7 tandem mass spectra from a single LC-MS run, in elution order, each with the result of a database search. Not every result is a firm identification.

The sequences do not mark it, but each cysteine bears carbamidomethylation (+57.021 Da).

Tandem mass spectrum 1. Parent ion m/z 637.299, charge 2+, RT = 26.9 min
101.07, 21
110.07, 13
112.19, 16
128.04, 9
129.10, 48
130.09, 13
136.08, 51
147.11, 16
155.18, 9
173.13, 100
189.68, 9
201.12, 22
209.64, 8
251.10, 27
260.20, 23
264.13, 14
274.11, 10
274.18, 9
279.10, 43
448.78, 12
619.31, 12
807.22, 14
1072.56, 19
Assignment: not identified

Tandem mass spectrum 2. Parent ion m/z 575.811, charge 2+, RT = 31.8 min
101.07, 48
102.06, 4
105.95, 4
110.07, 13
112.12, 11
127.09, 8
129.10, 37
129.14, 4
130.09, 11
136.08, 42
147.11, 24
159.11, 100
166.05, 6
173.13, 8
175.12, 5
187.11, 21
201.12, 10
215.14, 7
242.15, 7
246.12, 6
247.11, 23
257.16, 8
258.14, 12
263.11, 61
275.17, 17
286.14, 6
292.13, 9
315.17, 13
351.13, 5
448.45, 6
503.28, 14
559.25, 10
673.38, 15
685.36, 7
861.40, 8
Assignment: SVQYVADIQK
Assignment confidence: 95%
Intensity explained: 65%
Identified fragments:
y_1	147.11
y_2	275.17
y_4	503.28
y_6	673.38
b_2	187.11
b_3	315.17
y_1-18	129.10
y_1-17	130.09
y_2-18	257.16
y_2-17	258.14
a_2	159.11
int(IQ)	242.15
int(VAD)	286.14
int(QY)	292.13
immonium Q	101.07
immonium Y	136.08

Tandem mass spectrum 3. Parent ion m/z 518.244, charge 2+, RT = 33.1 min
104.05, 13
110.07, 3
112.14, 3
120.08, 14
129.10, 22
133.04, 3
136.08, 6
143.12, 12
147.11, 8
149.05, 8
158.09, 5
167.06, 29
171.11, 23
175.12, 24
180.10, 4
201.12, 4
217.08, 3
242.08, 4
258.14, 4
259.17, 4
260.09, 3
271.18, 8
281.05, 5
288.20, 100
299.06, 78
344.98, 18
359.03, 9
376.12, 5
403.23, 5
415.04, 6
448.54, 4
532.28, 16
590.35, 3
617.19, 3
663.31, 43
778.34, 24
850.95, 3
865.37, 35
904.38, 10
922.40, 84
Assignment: unassigned

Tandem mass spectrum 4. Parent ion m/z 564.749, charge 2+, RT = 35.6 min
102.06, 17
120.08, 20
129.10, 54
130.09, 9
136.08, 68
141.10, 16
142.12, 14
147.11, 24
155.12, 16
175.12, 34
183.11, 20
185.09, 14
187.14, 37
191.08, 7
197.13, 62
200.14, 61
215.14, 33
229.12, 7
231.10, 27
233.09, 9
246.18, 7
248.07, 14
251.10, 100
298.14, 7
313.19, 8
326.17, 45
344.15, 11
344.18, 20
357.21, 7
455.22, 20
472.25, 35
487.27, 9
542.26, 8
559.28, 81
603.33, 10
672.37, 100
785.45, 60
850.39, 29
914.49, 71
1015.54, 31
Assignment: DYSCLDEVK
Assignment confidence: 85%
Other contenders: another sequence or form (15%)
Intensity explained: 28%
Identified fragments:
y_1	147.11
y_2	246.18
y_5	603.33
y_7	850.39
y_1-18	129.10
y_1-17	130.09
y_3-18	357.21
a_2	251.10
int(DEV)	344.15
immonium E	102.06
immonium Y	136.08
Likely also present: ITEILSPAER (2+), giving y_1 175.12, b_2 215.14, b_3 344.18, y_4 472.25, y_5 559.28, y_6 672.37, y_7 785.45, y_8 914.49, y_9 1015.54

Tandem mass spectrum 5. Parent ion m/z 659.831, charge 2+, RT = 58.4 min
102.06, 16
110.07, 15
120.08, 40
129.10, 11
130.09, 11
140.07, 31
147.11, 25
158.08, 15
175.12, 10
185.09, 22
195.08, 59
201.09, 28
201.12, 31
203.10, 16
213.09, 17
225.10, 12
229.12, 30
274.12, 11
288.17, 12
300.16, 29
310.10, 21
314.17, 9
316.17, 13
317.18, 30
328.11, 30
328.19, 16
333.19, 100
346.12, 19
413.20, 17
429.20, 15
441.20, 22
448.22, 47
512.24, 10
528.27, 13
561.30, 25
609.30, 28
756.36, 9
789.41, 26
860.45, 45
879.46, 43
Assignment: no reliable match

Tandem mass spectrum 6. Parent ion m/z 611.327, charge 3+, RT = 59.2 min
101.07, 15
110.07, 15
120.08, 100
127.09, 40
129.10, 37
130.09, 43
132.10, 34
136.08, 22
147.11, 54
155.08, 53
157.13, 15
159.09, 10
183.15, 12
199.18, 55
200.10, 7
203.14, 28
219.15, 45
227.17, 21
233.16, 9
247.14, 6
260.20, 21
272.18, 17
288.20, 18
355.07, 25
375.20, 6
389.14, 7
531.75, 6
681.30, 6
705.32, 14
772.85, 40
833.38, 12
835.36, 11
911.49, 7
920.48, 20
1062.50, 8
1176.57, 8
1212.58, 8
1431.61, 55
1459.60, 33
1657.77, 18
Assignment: LIFVFDDAGHSLEQLK
Assignment confidence: 85%
Other contenders: another sequence or form (15%)
Intensity explained: 39%
Identified fragments:
y_1	147.11
y_2	260.20
y_8	911.49
y_11	1212.58
b_2	227.17
y_1-18	129.10
y_1-17	130.09
a_2	199.18
immonium Q	101.07
immonium H	110.07
immonium F	120.08

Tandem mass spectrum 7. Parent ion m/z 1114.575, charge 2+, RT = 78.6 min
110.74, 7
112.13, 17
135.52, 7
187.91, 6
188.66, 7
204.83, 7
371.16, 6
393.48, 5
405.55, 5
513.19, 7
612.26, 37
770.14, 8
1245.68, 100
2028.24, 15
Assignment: unknown

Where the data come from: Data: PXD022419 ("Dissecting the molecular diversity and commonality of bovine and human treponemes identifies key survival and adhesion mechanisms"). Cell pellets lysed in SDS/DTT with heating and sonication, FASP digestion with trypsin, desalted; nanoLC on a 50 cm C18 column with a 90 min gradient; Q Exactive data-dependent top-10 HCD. Sample conditions: organism: Treponema pedis; material: cell pellet. enzyme=trypsin. The mass spectrometer was Q Exactive.